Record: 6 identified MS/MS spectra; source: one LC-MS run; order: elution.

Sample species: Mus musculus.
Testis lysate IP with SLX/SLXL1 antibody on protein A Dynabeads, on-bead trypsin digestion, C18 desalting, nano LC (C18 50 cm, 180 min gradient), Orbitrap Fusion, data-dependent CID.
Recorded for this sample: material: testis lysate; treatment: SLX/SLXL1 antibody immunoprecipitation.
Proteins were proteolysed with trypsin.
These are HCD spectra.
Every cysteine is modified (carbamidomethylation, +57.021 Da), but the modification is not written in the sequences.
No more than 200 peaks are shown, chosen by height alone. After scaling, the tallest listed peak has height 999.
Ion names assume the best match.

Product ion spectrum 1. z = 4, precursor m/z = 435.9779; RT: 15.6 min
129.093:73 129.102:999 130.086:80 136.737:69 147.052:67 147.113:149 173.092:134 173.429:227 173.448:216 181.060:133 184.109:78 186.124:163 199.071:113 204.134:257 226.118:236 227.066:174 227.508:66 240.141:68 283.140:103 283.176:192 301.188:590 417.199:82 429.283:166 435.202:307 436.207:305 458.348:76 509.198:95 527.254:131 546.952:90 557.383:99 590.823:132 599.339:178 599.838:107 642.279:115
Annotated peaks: y1+ +K = 147.113 | y2+ +G = 204.134 | y3+ +P = 301.188 | y4+ +K = 429.283 | y5+ +K = 557.383 | y11++ = 599.339 | y1-H2O+ = 129.102 | y1-NH3+ = 130.086 | y2-H2O+ = 186.124 | y3-H2O+ = 283.176 | y11-NH3++ = 590.823 | b2-H2O+ = 227.066 | y11++ isotope = 599.838
Possible identities: {"EDGNKPGKEDNKKPGK": "good, 90%"}

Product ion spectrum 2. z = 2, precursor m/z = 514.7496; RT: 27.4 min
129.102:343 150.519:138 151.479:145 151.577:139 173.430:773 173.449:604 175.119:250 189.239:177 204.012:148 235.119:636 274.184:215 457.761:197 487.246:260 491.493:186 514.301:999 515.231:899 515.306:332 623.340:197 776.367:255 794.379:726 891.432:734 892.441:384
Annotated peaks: y1+ +R = 175.119 | y7+ = 794.379 | y8+ +P = 891.432 | b2+ +HP = 235.119 | y7-H2O+ = 776.367 | y8+ isotope = 892.441
Possible identities: {"HPSQYSGPR": "good, 90%"}

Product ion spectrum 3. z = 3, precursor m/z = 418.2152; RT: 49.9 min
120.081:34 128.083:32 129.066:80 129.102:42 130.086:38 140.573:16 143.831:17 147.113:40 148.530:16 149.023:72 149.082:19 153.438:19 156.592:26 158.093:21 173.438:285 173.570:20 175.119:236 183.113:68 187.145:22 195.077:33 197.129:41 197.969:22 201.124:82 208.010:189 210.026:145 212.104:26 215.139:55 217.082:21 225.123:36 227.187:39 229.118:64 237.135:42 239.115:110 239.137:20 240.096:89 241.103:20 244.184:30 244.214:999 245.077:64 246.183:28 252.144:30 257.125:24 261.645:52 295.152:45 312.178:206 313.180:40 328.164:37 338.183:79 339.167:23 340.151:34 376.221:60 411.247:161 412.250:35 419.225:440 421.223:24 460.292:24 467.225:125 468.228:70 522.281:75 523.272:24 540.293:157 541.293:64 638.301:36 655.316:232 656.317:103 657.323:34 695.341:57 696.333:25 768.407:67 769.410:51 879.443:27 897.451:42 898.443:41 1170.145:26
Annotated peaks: y1+ +R = 175.119 | y2+ +H = 312.178 | y2++ = 156.592 | y3+ +V = 411.247 | y4+ +E = 540.293 | y5+ +D = 655.316 | y5++ = 328.164 | y6+ +L = 768.407 | y7+ +E = 897.451 | b2+ +QQ = 257.125 | y1-NH3+ = 158.093 | y2-NH3+ = 295.152 | y4-H2O+ = 522.281 | y4-NH3+ = 523.272 | y4-H2O++ = 261.645 | y5-NH3+ = 638.301 | y7-H2O+ = 879.443 | b2-H2O+ = 239.115 | b2-NH3+ = 240.096 | b3-H2O+ = 338.183 | b3-NH3+ = 339.167 | b4-H2O+ = 467.225 | b6-H2O+ = 695.341 | b6-NH3+ = 696.333 | y2+ isotope = 313.180 | y3+ isotope = 412.250 | b4-H2O+ isotope = 468.228 | y4+ isotope = 541.293 | y5+ isotope = 656.317 | y5+ 2nd isotope = 657.323 | y6+ isotope = 769.410
Possible identities: {"QQVELDEVHR": "firm, 99%"}

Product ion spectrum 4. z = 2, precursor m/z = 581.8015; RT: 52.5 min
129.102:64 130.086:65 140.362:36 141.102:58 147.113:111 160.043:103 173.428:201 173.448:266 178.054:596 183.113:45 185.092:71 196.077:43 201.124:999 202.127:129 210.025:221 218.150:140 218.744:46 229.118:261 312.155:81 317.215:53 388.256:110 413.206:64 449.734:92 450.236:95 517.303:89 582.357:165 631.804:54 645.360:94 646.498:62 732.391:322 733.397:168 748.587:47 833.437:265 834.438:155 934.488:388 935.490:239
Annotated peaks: y1+ +K = 147.113 | y2+ +A = 218.150 | y3+ +V = 317.215 | y4+ +A = 388.256 | y5+ +E = 517.303 | y6+ +Q = 645.360 | y7+ +S = 732.391 | y8+ +T = 833.437 | y9+ +T = 934.488 | b2+ +DL = 229.118 | y1-H2O+ = 129.102 | y1-NH3+ = 130.086 | b3-H2O+ = 312.155 | b4-H2O+ = 413.206 | a2+ = 201.124 | a2+ isotope = 202.127 | y7+ isotope = 733.397 | y8+ isotope = 834.438 | y9+ isotope = 935.490
Possible identities: {"DLTTSQEAVAK": "firm, 99%"}

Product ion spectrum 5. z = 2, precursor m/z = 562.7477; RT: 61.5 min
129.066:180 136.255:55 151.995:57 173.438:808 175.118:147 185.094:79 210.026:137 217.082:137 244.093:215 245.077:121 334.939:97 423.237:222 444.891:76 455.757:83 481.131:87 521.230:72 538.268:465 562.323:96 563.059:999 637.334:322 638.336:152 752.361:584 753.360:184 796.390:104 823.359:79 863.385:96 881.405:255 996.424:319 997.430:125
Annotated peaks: y1+ +R = 175.118 | y3+ +TF = 423.237 | y4+ +D = 538.268 | y5+ +V = 637.334 | y6+ +D = 752.361 | y7+ +E = 881.405 | y8+ +D = 996.424 | b2+ +GA = 129.066 | b3+ +D = 244.093 | y4-NH3+ = 521.230 | y7-H2O+ = 863.385 | int(DT) = 217.082 | int(DE) = 245.077 | y5+ isotope = 638.336 | y6+ isotope = 753.360 | y8+ isotope = 997.430
Possible identities: {"GADEDVDTFR": "firm, 99%"}

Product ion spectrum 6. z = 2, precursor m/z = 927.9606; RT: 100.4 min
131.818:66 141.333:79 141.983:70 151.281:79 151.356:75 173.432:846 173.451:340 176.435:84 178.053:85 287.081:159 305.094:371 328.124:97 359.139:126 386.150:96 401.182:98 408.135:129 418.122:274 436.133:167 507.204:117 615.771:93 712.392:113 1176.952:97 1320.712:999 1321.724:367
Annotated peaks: y6+ = 712.392 | y12+ = 1320.712 | b3+ +CGS = 305.094 | b4+ +M = 436.133 | b3-H2O+ = 287.081 | b4-H2O+ = 418.122 | a4+ = 408.135 | y12+ isotope = 1321.724
Possible identities: {"CGSMVPAAQLQSTYTLK": "good, 90%"}